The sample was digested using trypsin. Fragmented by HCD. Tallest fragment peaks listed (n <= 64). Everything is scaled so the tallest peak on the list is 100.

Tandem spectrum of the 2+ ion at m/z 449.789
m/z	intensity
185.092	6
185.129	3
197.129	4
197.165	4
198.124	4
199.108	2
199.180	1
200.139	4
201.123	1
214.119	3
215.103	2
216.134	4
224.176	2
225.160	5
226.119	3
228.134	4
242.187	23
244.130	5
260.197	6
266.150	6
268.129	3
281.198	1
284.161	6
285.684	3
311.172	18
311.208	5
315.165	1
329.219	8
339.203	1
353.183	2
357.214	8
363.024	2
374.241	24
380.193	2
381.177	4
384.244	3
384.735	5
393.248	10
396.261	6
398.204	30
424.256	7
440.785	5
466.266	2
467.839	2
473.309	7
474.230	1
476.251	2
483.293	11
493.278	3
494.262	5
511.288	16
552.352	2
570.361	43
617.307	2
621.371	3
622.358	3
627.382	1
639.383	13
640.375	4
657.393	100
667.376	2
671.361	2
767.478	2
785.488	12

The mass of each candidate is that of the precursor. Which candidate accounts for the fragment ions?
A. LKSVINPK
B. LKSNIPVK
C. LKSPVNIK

Result: C, LKSPVNIK.

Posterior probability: 0.99
Peaks accounted for: 185.092 -> internal SP; 197.129 -> internal PV; 198.124 -> internal KS-H2O; 200.139 -> internal NI-CO; 214.119 -> internal VN; 216.134 -> internal KS; 224.176 -> b2-H2O; 225.160 -> b2-NH3; 228.134 -> internal NI; 242.187 -> b2; 260.197 -> y2; 266.150 -> internal SPV-H2O; 284.161 -> internal SPV; 285.684 -> y5^2; 311.172 -> internal PVN; 311.208 -> b3-H2O; 329.219 -> b3; 357.214 -> y3-NH3; 374.241 -> y3; 384.244 -> y7-H2O^2; 384.735 -> y7-NH3^2; 393.248 -> y7^2; 398.204 -> internal SPVN; 424.256 -> internal PVNI; 440.785 -> parent-H2O^2; 473.309 -> y4; 570.361 -> y5; 621.371 -> b6-H2O; 622.358 -> b6-NH3; 639.383 -> b6; 657.393 -> y6; 767.478 -> y7-H2O; 785.488 -> y7